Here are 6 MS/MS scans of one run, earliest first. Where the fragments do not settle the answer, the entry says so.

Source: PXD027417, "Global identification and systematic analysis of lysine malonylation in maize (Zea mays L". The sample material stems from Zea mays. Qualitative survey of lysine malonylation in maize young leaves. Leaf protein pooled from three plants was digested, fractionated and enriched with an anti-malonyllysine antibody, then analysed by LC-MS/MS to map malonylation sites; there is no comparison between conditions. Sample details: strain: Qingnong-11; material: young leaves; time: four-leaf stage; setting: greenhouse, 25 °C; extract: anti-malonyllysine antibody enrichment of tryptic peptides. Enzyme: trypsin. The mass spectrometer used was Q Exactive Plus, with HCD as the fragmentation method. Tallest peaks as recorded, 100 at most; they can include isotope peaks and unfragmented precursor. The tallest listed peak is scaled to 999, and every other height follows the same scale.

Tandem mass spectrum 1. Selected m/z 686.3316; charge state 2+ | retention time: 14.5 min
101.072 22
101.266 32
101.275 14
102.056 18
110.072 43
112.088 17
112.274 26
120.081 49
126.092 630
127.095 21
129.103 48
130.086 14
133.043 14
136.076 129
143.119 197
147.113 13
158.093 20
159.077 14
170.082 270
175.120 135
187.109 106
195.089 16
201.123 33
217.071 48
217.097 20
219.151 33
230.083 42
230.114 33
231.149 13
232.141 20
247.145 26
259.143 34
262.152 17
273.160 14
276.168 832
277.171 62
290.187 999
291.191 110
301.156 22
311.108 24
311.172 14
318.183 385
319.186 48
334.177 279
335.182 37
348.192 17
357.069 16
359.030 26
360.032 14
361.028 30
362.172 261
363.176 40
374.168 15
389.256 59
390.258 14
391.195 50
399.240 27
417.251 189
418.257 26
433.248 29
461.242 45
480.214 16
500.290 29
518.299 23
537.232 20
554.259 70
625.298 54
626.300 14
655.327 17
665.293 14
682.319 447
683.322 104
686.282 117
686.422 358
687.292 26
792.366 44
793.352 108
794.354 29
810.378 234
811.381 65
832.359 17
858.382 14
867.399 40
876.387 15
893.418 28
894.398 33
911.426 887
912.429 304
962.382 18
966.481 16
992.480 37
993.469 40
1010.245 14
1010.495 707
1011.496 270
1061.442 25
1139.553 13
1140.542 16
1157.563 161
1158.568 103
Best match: K[Malonyl]FVTQGAYDTR
Posterior probability: 0.99
Fragment ions:
101.072,imm Q
112.088,imm R-NH3
120.081,imm F
136.076,imm Y
158.093,y1-NH3
175.120,y1
187.109,a1
201.123,int(VT)
219.151,int(FV-CO)
230.114,int(TQ)
247.145,int(FV)
259.143,y2-NH3
276.168,y2
277.171,y2 isotope
334.177,a2
335.182,a2 isotope
348.192,int(FVT)
362.172,b2
363.176,b2 isotope
374.168,y3-NH3
391.195,y3
433.248,a3
461.242,b3
537.232,y4-NH3
554.259,y4
625.298,y5
626.300,y5 isotope
665.293,y6-NH3
682.319,y6
683.322,y6 isotope
792.366,y7-H2O
793.352,y7-NH3
794.354,y7-NH3 isotope
810.378,y7
811.381,y7 isotope
893.418,y8-H2O
894.398,y8-NH3
911.426,y8
912.429,y8 isotope
992.480,y9-H2O
993.469,y9-NH3
1010.495,y9
1011.496,y9 isotope
1139.553,y10-H2O
1140.542,y10-NH3
1157.563,y10
1158.568,y10 isotope

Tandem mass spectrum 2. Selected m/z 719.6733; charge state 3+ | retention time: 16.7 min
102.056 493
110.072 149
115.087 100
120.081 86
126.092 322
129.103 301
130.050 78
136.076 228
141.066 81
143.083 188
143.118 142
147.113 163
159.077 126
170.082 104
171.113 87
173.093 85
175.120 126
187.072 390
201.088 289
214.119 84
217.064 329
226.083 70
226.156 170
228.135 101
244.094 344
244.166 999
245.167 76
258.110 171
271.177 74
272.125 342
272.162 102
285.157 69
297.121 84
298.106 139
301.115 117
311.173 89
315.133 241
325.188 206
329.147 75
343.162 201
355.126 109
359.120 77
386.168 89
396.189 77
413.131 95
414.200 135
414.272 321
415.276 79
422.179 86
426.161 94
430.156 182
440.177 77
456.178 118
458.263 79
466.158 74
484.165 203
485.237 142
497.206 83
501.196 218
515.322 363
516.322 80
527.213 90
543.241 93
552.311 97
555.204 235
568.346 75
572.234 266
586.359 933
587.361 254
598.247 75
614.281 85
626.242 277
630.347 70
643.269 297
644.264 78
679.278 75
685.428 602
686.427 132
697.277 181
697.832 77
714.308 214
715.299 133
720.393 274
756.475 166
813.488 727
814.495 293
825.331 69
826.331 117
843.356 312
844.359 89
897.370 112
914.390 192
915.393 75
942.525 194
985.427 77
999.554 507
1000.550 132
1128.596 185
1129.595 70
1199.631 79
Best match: ADNEAAAAEAAEGEGAVATK[Malonyl]PK
Posterior probability: 0.99
Fragment ions:
102.056,imm E
129.103,y1-H2O
147.113,y1
159.077,a2
187.072,b2
214.119,int(AAA)
226.083,int(GEG-H2O)
226.156,y2-H2O
228.135,int(GAV)
244.094,int(GEG)
244.166,y2
245.167,y2 isotope
258.110,int(AEG)
272.125,int(EAA)
272.162,int(VAT)
285.157,int(AAAA)
297.121,int(NEA-H2O)
301.115,b3
315.133,int(NEA)
329.147,int(AAEG)
343.162,int(EAAA)
359.120,int(DNE)
386.168,int(NEAA)
413.131,b4-NH3
430.156,b4
458.263,y3
484.165,b5-NH3
501.196,b5
555.204,b6-NH3
572.234,b6
626.242,b7-NH3
630.347,y5
643.269,b7
644.264,b7 isotope
697.277,b8-NH3
714.308,b8
715.299,b8 isotope
826.331,b9-NH3
843.356,b9
844.359,b9 isotope
897.370,b10-NH3
914.390,b10
915.393,b10 isotope
985.427,b11

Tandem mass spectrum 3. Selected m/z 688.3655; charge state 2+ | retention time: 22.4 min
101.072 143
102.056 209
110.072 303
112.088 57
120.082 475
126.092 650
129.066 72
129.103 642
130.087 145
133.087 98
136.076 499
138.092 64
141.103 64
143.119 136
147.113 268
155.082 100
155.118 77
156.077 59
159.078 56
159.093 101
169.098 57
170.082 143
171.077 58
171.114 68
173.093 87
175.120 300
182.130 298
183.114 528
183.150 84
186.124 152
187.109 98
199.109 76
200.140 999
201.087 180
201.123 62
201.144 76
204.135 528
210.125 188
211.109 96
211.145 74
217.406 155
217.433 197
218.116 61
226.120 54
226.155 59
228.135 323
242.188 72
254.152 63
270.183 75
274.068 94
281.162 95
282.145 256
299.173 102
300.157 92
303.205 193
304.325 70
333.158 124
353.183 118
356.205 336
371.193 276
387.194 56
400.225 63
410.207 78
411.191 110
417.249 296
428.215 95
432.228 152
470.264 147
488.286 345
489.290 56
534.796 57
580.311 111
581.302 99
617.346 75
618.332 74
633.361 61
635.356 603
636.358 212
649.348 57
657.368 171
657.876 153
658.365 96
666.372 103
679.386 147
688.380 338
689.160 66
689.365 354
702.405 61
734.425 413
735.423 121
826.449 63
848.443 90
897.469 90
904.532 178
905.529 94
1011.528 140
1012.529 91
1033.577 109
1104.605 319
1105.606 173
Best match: QVAEK[Malonyl]VFANVGK
Posterior probability: 0.99
Fragment ions:
101.072,a1
102.056,imm E
120.082,imm F
129.103,y1-H2O
130.087,y1-NH3
147.113,y1
186.124,y2-H2O
187.109,y2-NH3
200.140,a2
201.144,a2 isotope
204.135,y2
210.125,b2-H2O
211.109,b2-NH3
228.135,b2
281.162,b3-H2O
282.145,b3-NH3
299.173,b3
300.157,int(VAE)
303.205,y3
333.158,int(FAN)
371.193,b6 2+
400.225,y4-NH3
410.207,b4-H2O
411.191,b4-NH3
417.249,y4
428.215,b4
432.228,int(VFAN)
488.286,y5
489.290,y5 isotope
618.332,y6-NH3
635.356,y6
636.358,y6 isotope
734.425,y7
735.423,y7 isotope

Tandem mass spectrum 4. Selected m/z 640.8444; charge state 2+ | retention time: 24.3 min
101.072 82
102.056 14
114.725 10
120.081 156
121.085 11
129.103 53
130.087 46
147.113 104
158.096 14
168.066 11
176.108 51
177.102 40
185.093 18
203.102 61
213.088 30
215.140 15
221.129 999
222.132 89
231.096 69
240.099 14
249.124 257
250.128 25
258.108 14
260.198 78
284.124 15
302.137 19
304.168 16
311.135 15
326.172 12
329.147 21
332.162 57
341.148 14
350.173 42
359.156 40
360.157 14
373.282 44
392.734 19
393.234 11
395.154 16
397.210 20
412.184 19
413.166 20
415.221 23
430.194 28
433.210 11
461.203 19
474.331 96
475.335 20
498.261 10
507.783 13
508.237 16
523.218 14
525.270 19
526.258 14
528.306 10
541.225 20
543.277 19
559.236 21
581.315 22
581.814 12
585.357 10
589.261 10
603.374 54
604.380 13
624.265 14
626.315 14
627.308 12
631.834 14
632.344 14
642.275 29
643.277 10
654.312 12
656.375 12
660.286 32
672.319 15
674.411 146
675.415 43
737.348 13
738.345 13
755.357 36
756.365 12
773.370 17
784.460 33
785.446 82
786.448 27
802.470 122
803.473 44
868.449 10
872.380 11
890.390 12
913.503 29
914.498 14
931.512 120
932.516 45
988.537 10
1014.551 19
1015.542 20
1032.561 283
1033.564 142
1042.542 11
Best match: TFTEQAETLLK
Posterior probability: 0.99
Fragment ions:
101.072,imm Q
102.056,imm E
120.081,imm F
121.085,imm F isotope
129.103,y1-H2O
130.087,y1-NH3
147.113,y1
203.102,int(TE-CO)
213.088,int(TE-H2O)
215.140,int(TL)
221.129,a2
222.132,a2 isotope
231.096,int(TE)
240.099,int(EQ-H2O)
249.124,b2
250.128,b2 isotope
258.108,int(EQ)
260.198,y2
284.124,int(AET-H2O)
302.137,int(AET)
311.135,int(EQA-H2O)
329.147,int(EQA)
332.162,b3-H2O
341.148,int(TEQ-H2O)
350.173,b3
359.156,int(TEQ)
360.157,int(TEQ) isotope
373.282,y3
392.734,y7-H2O 2+
393.234,y7-H2O 2+ isotope
415.221,int(AETL)
430.194,int(TEQA)
461.203,b4-H2O
474.331,y4
475.335,y4 isotope
507.783,y9-H2O 2+
581.315,y10-H2O 2+
581.814,y10-H2O 2+ isotope
585.357,y5-H2O
589.261,b5-H2O
603.374,y5
604.380,y5 isotope
631.834,prec-H2O 2+
632.344,prec-H2O 2+ isotope
674.411,y6
675.415,y6 isotope
784.460,y7-H2O
785.446,y7-NH3
786.448,y7-NH3 isotope
802.470,y7
803.473,y7 isotope
890.390,b8-H2O
913.503,y8-H2O
914.498,y8-H2O isotope
931.512,y8
932.516,y8 isotope
1014.551,y9-H2O
1015.542,y9-NH3
1032.561,y9
1033.564,y9 isotope

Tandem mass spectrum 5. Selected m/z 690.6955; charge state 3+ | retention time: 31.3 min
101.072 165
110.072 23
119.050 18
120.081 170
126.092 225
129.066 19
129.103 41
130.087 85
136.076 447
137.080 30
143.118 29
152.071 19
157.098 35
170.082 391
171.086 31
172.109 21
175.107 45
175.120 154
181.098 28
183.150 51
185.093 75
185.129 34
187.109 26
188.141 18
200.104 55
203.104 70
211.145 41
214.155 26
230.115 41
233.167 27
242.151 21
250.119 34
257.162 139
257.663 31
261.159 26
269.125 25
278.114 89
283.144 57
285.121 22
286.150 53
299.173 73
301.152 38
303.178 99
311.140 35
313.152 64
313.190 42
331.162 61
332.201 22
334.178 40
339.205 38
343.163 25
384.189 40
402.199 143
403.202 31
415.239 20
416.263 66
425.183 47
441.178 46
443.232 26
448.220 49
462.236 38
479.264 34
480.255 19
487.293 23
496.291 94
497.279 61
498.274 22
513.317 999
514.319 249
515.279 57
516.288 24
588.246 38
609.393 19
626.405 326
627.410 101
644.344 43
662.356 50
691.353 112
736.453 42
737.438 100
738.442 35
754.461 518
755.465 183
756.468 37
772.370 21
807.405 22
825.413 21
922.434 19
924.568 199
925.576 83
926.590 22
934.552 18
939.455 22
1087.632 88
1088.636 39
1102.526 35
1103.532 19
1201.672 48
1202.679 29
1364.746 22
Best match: TTQALFYNYK[Malonyl]QLPIQR
Posterior probability: 0.99
Fragment ions:
101.072,imm Q
120.081,imm F
136.076,imm Y
137.080,imm Y isotope
172.109,int(QA-CO)
175.107,a2
175.120,y1
183.150,int(LP-CO)
185.093,b2-H2O
185.129,int(AL)
200.104,int(QA)
203.104,b2
211.145,int(LP)
214.155,int(QL-CO)
230.115,int(TQ)
233.167,int(LF-CO)
242.151,int(QL)
250.119,int(YN-CO)
257.162,y4 2+
257.663,y4 2+ isotope
261.159,int(LF)
278.114,int(YN)
283.144,int(FY-CO)
286.150,y2-NH3
301.152,int(TQA)
303.178,y2
311.140,int(FY)
313.152,b3-H2O
313.190,int(QAL)
331.162,b3
332.201,int(ALF)
339.205,int(QLP)
343.163,int(K[Malonyl]Q)
384.189,b4-H2O
402.199,b4
403.202,b4 isotope
416.263,y3
425.183,int(FYN)
441.178,int(YNY)
496.291,y4-NH3
497.279,b5-H2O
498.274,b5-H2O isotope
513.317,y4
514.319,y4 isotope
588.246,int(FYNY)
626.405,y5
627.410,y5 isotope
644.344,b6-H2O
662.356,b6
737.438,y6-NH3
738.442,y6-NH3 isotope
754.461,y6
755.465,y6 isotope
756.468,y6 2nd isotope
807.405,b7-H2O
825.413,b7
922.434,b8-NH3
939.455,b8
1102.526,b9
1103.532,b9 isotope

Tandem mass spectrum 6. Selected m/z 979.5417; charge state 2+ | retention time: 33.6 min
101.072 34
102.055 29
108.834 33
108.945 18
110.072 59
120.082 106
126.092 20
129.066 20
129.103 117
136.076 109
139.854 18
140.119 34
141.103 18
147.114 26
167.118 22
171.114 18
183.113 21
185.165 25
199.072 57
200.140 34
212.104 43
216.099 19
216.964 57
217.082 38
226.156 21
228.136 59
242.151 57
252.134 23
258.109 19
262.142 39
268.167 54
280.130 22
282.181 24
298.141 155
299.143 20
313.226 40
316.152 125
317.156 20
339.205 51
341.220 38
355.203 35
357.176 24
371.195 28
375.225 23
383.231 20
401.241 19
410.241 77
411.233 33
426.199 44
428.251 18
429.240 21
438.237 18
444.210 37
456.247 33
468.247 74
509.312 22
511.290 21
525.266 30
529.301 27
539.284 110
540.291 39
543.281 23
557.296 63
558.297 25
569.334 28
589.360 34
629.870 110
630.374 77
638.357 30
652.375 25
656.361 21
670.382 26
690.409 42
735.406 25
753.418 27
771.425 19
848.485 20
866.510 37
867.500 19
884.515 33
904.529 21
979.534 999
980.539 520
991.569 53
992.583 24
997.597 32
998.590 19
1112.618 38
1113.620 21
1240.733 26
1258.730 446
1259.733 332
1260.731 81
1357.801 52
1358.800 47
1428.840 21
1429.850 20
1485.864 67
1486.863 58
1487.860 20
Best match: ESVIGAVPK[Malonyl]STLTTLIDK
Posterior probability: 0.70
Not ruled out: ESVIGAVPK[Malonyl]STLTTLLDK, probability 0.25
Fragment ions (first sequence):
102.055,a1
129.103,y1-H2O
147.114,y1
199.072,b2-H2O
217.082,b2
228.136,int(GAV)
242.151,int(IGA)
262.142,y2
268.167,int(AVP)
298.141,b3-H2O
299.143,b3-H2O isotope
316.152,b3
317.156,b3 isotope
341.220,int(VIGA)
375.225,y3
401.241,a4
411.233,b4-H2O
429.240,b4
468.247,b5-H2O
529.301,a6
539.284,b6-H2O
540.291,b6-H2O isotope
557.296,b6
558.297,b6 isotope
589.360,y5
638.357,b7-H2O
656.361,b7
690.409,y6
735.406,b8-H2O
753.418,b8
904.529,y8
979.534,prec 2+
991.569,y9
992.583,y9 isotope